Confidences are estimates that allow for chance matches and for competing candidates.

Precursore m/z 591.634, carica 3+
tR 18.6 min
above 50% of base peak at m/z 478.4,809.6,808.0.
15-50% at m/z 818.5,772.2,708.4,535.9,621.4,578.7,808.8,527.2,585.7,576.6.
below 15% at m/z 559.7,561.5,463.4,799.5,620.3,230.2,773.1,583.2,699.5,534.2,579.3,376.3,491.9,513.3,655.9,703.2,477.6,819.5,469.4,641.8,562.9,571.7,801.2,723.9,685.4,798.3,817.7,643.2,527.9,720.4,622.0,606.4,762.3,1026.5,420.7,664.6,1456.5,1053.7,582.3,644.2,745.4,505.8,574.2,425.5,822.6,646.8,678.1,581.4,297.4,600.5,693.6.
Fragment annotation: none made
Proposed peptides: no peptide assigned

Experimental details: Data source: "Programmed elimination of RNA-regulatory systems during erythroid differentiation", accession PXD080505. Organisms in this study: Homo sapiens and Mus musculus. Experimental condition: material: sorted blood reticulocytes; method: TMT multiplexed, SPS-MS3 with FAIMS; fraction: BPRP fraction 10. Enzymatic digestion was performed using trypsin. Fragmentation was done with CID. Fragment tolerance: 0.5 m/z.